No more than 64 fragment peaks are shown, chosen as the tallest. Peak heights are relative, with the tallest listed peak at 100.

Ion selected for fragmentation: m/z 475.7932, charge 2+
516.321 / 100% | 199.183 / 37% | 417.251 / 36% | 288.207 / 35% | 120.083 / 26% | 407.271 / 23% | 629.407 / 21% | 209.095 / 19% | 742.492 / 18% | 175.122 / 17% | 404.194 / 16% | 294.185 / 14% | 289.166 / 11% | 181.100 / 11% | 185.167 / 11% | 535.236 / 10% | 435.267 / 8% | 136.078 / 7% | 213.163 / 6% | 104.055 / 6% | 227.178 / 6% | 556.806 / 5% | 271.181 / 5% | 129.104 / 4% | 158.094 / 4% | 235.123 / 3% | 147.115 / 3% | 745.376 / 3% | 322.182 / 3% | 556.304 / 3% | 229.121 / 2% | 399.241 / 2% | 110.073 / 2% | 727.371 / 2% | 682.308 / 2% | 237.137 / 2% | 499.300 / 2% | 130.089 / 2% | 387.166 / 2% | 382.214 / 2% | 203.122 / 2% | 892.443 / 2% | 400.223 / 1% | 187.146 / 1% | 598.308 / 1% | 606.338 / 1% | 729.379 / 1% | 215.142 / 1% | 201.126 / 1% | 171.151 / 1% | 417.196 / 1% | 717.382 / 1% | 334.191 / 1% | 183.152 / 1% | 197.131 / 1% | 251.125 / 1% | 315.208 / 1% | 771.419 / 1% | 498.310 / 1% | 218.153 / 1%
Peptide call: (pyro)-EPLIVELR (0.75)
Peak assignments:
y1-17 158.094
y1 175.122
a2 181.100
int IV-28 185.167
int LI-28 199.183
int VE-28 201.126
b2 209.095
int IV 213.163
int LI 227.178
int VE 229.121
y2-17 271.181
y2 288.207
a3 294.185
y5^2 315.208
b3 322.182
y3-18 399.241
y3-17 400.223
a4 407.271
y3 417.251
b4 435.267
y4-18 498.310
y4-17 499.300
y4 516.321
y5 629.407
y6 742.492

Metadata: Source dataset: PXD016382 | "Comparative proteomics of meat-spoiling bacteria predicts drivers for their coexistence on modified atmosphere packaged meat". Conditions of this sample: material: bacterial cells; medium: meat simulation medium; time: exponential growth phase. Enzyme: trypsin. Data were collected with HCD fragmentation on Q Exactive HF-X.